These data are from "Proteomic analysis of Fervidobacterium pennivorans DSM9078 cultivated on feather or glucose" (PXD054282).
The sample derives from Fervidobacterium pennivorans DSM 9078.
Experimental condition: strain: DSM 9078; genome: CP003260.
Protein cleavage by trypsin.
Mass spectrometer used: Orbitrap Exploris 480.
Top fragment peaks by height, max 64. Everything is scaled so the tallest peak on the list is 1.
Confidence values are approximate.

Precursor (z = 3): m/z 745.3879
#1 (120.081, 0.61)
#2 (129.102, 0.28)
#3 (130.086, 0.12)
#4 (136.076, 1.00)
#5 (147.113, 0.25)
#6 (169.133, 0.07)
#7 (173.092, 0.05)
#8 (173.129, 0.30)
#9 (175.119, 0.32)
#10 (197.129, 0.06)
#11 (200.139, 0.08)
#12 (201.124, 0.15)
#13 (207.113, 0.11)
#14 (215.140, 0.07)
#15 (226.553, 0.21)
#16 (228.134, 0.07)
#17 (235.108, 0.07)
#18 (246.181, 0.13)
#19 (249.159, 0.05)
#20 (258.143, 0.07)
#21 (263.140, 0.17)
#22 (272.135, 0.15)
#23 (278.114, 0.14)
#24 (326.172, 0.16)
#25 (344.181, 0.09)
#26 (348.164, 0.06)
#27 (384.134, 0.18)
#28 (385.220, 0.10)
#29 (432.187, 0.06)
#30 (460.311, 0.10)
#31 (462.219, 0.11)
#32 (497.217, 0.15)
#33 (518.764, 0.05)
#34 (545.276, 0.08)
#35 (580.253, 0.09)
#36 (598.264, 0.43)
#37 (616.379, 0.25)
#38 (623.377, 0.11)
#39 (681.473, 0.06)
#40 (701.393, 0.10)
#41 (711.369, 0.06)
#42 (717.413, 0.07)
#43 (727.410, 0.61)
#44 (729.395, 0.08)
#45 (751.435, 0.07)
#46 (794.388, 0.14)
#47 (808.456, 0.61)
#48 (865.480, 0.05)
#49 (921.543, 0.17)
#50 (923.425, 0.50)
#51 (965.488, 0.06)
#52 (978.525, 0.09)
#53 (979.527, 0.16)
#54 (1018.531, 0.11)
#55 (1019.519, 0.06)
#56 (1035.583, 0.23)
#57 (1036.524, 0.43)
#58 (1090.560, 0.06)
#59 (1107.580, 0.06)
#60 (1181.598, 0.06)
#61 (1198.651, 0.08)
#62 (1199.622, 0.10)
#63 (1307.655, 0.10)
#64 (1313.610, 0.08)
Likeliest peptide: DMHLTPVELYNLGQYTIVK
Probability correct: 99%
Molecular formula: C102H160N24O30S | Cleavages seen: 15 of 18 | Taxon: Fervidobacterium pennivorans | Precursor neutral mass: 2233.142 Da | Residues whose order the peaks leave open: D1-H3, T16-I17
Peak identities: y1-H2O 129.102, y1-NH3 130.086, imm(Y) 136.076, y1 147.113, PV-CO internal 169.133, PV internal 197.129, NL-CO internal 200.139, LT internal 215.140, NL internal 228.134, y2 246.181, YN internal 278.114, PVE internal 326.172, b6 2+ 348.164, b3 384.134, y4 460.311, b8 2+ 462.219, b4 497.217, b9 2+ 518.764, b5-H2O 580.253, b5 598.264, y5 623.377, y6 751.435, b7 794.388, y7 808.456, y8 921.543, b8 923.425, y9 1035.583, b9 1036.524, y10 1198.651, b11 1313.610